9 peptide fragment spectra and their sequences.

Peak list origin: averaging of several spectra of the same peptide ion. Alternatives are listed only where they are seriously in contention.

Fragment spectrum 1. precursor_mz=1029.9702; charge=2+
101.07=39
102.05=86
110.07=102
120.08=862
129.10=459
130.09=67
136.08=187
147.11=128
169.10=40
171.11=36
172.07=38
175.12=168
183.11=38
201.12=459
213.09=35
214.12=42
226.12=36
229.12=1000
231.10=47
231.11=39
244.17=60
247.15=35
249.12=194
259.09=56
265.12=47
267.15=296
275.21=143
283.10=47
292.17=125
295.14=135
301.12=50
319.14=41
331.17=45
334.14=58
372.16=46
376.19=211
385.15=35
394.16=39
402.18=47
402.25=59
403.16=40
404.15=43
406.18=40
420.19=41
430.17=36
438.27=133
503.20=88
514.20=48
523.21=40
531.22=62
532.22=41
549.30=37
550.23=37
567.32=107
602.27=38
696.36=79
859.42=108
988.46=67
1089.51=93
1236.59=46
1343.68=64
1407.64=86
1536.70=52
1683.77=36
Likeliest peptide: VEFFEGNFTEYEEYKK, confident, 99%
Bond coverage: 13 of 15; Organism: Escherichia coli
Labelled peaks: y1 = 147.11 | y2 = 275.21 | y3 = 438.27 | y4 = 567.32 | y5 = 696.36 | y6 = 859.42 | y7 = 988.46 | y8 = 1089.51 | y9 = 1236.59 | y11 = 1407.64 | y12 = 1536.70 | y13 = 1683.77 | b2 = 229.12 | b3 = 376.19 | y1-H2O = 129.10 | y1-NH3 = 130.09 | y4-H2O = 549.30 | a2 = 201.12 | internal GN = 172.07 | internal TE-H2O = 213.09 | internal TE = 231.10 | internal FT-H2O = 231.11 | internal FT = 249.12 | internal EE = 259.09 | internal FF-CO = 267.15 | internal EGN-H2O = 283.10 | internal YK = 292.17 | internal FF = 295.14 | internal EGN = 301.12 | internal GNF = 319.14 | internal FEG = 334.14 | internal TEY = 394.16 | internal GNFT = 420.19 | internal TEYE = 523.21 | immonium E = 102.05 | immonium F = 120.08 | immonium Y = 136.08

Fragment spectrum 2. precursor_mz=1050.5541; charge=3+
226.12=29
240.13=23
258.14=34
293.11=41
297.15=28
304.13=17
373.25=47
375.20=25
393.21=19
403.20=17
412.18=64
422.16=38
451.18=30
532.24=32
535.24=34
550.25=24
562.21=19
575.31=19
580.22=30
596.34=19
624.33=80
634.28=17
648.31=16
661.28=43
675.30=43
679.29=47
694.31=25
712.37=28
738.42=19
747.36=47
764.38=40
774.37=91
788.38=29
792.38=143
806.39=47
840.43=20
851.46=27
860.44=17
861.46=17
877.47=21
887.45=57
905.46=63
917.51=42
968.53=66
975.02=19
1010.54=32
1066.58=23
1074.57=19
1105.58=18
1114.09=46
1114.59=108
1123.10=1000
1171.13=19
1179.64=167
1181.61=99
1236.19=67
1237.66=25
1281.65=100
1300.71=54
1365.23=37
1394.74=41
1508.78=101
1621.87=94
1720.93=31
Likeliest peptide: VGTYEELIPQADLVINLTPDKQHSDVVR, confident, 99%
Bond coverage: 20 of 27; Organism: Escherichia coli
Labelled peaks: y3 = 373.25 | y5 = 575.31 | y6 = 712.37 | y7 = 840.43 | y8 = 968.53 | y11 = 1281.65 | y12 = 1394.74 | y13 = 1508.78 | y14 = 1621.87 | y15 = 1720.93 | y16^2 = 917.51 | y17^2 = 975.02 | y18^2 = 1010.54 | y19^2 = 1074.57 | y20^2 = 1123.10 | y21^2 = 1179.64 | y22^2 = 1236.19 | y23^2 = 1300.71 | y24^2 = 1365.23 | b3 = 258.14 | b5 = 550.25 | b6 = 679.29 | b7 = 792.38 | b8 = 905.46 | y20-H2O^2 = 1114.09 | y20-NH3^2 = 1114.59 | y21-NH3^2 = 1171.13 | b3-H2O = 240.13 | b4-H2O = 403.20 | b5-H2O = 532.24 | b6-H2O = 661.28 | b7-H2O = 774.37 | b8-H2O = 887.45 | a7 = 764.38 | a8 = 877.47 | internal PQ = 226.12 | internal YE = 293.11 | internal PQA = 297.15 | internal PQAD = 412.18 | internal YEE = 422.16 | internal GTYE = 451.18 | internal YEEL = 535.24 | internal PQADLV = 624.33

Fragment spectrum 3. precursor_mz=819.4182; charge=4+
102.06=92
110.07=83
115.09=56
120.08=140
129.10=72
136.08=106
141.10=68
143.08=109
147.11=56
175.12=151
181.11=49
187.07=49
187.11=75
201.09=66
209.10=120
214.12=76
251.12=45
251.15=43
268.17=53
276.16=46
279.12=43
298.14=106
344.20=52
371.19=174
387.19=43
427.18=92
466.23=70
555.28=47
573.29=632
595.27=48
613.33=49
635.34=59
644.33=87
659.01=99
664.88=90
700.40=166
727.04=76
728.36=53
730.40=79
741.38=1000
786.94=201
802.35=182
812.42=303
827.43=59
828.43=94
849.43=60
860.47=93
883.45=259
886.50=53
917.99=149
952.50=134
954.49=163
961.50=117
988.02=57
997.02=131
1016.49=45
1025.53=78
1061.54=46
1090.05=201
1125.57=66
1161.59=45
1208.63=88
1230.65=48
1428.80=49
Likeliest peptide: VSVGDKTETGKLIMIFDSAEGAAAAAPAPAEEK, confident, 99%
Bond coverage: 19 of 32
Labelled peaks: y1 = 147.11 | y2 = 276.16 | y5 = 573.29 | y6 = 644.33 | y7 = 741.38 | y7^2 = 371.19 | y8 = 812.42 | y9 = 883.45 | y10 = 954.49 | y11 = 1025.53 | b2 = 187.11 | b13^2 = 664.88 | b14^2 = 730.40 | b15^2 = 786.94 | b16^2 = 860.47 | b17^2 = 917.99 | b18^2 = 961.50 | b19^2 = 997.02 | b20^2 = 1061.54 | b21^2 = 1090.05 | b21^3 = 727.04 | b22^2 = 1125.57 | y1-H2O = 129.10 | y3-H2O = 387.19 | y5-H2O = 555.28 | b3-H2O = 268.17 | b18-H2O^2 = 952.50 | b19-H2O^2 = 988.02 | internal AA-CO = 115.09 | internal AA = 143.08 | internal EG = 187.07 | internal AE = 201.09 | internal AAA = 214.12 | internal PAE = 298.14 | internal PAEE = 427.18 | internal PAPAE = 466.23 | internal PAPAEE = 595.27 | immonium E = 102.06 | immonium F = 120.08

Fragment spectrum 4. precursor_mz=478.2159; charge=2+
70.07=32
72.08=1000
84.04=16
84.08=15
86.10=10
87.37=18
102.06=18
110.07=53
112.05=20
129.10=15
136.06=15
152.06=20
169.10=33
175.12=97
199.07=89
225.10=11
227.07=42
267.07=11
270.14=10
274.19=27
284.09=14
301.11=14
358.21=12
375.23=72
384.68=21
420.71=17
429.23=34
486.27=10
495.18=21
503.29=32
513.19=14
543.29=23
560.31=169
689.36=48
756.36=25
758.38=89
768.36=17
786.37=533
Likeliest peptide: VS[+79.9663]EGQTVR, confident, 99%
Bond coverage: 6 of 7; Organism: Escherichia coli
Labelled peaks: y1 = 175.12 | y2 = 274.19 | y3 = 375.23 | y4 = 503.29 | y5 = 560.31 | y6 = 689.36 | b2 = 267.07 | y3-NH3 = 358.21 | y4-NH3 = 486.27 | y5-NH3 = 543.29 | y7-H3PO4 = 758.38 | b2-H3PO4 = 169.10 | parent-H3PO4^2 = 429.23 | immonium V = 72.08 | immonium E-H2O = 84.04 | immonium E = 102.06

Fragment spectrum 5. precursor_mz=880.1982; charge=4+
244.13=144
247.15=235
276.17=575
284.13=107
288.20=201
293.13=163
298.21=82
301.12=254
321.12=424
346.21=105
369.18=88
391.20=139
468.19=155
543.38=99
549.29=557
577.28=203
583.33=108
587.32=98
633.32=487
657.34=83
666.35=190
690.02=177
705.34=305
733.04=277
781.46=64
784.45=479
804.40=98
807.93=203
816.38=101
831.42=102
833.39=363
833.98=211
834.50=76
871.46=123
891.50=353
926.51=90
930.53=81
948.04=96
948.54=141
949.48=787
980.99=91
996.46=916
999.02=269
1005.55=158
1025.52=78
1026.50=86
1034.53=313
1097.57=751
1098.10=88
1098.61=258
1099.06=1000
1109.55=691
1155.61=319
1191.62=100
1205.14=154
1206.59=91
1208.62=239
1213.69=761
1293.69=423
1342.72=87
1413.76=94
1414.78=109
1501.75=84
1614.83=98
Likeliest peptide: VHSLEGELLHRDDLPADVAELVLYQQWDTR, probable, 90%
Bond coverage: 14 of 29; Organism: Escherichia coli
Labelled peaks: y2 = 276.17 | y3 = 391.20 | y4 = 577.28 | y5 = 705.34 | y6 = 833.39 | y7 = 996.46 | y8 = 1109.55 | y9 = 1208.62 | b13 = 1501.75 | b14 = 1614.83 | b14^2 = 807.93 | b17^2 = 949.48 | b17^3 = 633.32 | b18^2 = 999.02 | b18^3 = 666.35 | b19^2 = 1034.53 | b19^3 = 690.02 | b20^2 = 1099.06 | b20^3 = 733.04 | b21^2 = 1155.61 | b22^2 = 1205.14 | b19-H2O^2 = 1025.52 | internal PAD = 284.13

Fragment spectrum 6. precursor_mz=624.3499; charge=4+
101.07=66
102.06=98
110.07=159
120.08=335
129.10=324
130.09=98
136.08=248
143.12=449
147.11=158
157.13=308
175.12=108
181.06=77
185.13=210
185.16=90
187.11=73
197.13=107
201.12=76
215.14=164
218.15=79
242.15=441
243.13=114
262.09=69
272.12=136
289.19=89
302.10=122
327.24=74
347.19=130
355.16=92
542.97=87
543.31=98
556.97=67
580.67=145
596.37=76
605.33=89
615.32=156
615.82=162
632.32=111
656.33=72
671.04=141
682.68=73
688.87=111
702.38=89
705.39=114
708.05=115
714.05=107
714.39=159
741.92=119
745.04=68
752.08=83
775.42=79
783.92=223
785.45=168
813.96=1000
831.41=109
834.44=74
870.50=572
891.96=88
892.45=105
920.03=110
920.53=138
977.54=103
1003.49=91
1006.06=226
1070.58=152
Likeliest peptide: VAALEGDVLGSYQHGARIGVLVAAK, confident, 99%
Bond coverage: 15 of 24; Organism: Escherichia coli
Labelled peaks: y1 = 147.11 | y2 = 218.15 | y3 = 289.19 | y12^2 = 596.37 | y14^2 = 741.92 | y15^2 = 785.45 | y16^2 = 813.96 | y16^3 = 542.97 | y17^2 = 870.50 | y17^3 = 580.67 | y18^2 = 920.03 | y19^2 = 977.54 | y20^2 = 1006.06 | y20^3 = 671.04 | y21^2 = 1070.58 | y21^3 = 714.05 | y23^3 = 775.42 | b3 = 242.15 | b7 = 656.33 | b19^3 = 632.32 | y1-H2O = 129.10 | y1-NH3 = 130.09 | y2-NH3 = 201.12 | a2 = 143.12 | internal AL-CO = 157.13 | internal AL = 185.13 | internal LE-CO = 215.14 | internal LE = 243.13 | internal GDV = 272.12 | internal EGD = 302.10 | immonium Q = 101.07 | immonium E = 102.06 | immonium H = 110.07 | immonium Y = 136.08 | y16^3 iso1 = 543.31 | y21^3 iso1 = 714.39 | y18^2 iso1 = 920.53

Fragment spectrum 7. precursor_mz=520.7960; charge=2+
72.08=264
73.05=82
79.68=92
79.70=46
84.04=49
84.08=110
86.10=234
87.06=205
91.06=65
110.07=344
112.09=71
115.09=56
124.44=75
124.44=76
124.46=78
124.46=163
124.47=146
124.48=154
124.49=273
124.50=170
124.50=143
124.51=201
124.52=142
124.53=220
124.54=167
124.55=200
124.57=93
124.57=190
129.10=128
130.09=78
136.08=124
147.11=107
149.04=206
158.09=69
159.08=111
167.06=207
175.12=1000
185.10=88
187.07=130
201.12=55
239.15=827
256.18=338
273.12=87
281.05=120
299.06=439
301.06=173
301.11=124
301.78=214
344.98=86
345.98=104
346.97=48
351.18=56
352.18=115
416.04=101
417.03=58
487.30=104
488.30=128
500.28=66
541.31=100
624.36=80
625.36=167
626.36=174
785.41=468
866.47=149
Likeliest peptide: VRPSTPLDR, probable, 90%
Bond coverage: 3 of 8; Organism: Escherichia coli
Labelled peaks: y1 = 175.12 | y4 = 500.28 | y7 = 785.41 | b2 = 256.18 | b5 = 541.31 | b8 = 866.47 | y1-NH3 = 158.09 | y2-NH3 = 273.12 | b2-NH3 = 239.15 | immonium V = 72.08 | immonium L/I = 86.10 | immonium R-NH3 = 112.09

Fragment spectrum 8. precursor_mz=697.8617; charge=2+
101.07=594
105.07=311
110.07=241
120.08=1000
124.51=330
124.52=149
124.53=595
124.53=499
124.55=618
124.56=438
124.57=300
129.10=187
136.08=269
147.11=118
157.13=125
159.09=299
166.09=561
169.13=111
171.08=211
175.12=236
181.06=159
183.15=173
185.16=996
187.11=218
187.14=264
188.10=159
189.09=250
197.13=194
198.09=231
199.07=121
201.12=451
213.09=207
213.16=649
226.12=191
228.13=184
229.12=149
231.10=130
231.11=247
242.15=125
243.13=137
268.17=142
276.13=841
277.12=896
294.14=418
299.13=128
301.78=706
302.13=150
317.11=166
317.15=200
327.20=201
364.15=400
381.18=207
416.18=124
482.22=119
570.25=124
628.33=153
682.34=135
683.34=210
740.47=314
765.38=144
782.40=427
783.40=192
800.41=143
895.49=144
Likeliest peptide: VLNTEAATLTSQF, confident, 99%
Bond coverage: 8 of 12; Organism: Escherichia coli
Labelled peaks: y1 = 166.09 | y2 = 294.14 | y3 = 381.18 | y4 = 482.22 | b2 = 213.16 | b3 = 327.20 | b6 = 628.33 | b8 = 800.41 | y2-H2O = 276.13 | y2-NH3 = 277.12 | y3-NH3 = 364.15 | b7-NH3 = 682.34 | b8-H2O = 782.40 | b9-H2O = 895.49 | a2 = 185.16 | internal TSQ-H2O = 299.13 | internal TEA = 302.13 | internal TSQ = 317.15 | internal NTEA = 416.18 | immonium Q = 101.07 | immonium F = 120.08 | b8-H2O iso1 = 783.40

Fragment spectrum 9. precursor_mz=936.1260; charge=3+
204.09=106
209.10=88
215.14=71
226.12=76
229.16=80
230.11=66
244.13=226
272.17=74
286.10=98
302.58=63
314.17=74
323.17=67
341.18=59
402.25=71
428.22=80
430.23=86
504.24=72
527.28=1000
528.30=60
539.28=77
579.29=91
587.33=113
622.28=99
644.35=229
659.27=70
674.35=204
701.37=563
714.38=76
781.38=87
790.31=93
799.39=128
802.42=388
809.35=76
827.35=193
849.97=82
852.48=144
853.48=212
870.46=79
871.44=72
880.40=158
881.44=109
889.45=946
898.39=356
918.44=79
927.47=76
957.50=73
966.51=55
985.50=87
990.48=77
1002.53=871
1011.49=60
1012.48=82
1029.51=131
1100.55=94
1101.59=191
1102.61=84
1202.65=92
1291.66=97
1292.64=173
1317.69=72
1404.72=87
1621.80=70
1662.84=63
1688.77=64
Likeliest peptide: VTANGLQDVMAGGSTSDTVISTGGGQNLR, confident, 99%
Bond coverage: 14 of 28
Labelled peaks: y3 = 402.25 | y5 = 587.33 | y6 = 644.35 | y7 = 701.37 | y8 = 802.42 | y9 = 889.45 | y10 = 1002.53 | y11 = 1101.59 | y12 = 1202.65 | y13 = 1317.69 | y14 = 1404.72 | b8 = 799.39 | b10 = 1029.51 | b11 = 1100.55 | y9-H2O = 871.44 | y10-NH3 = 985.50 | b6-NH3 = 539.28 | b8-H2O = 781.38 | b9-NH3 = 881.44 | b10-H2O = 1011.49 | b10-NH3 = 1012.48 | b18-NH3 = 1688.77

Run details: The analysed material came from Escherichia coli. Spectra were acquired by HCD fragmentation.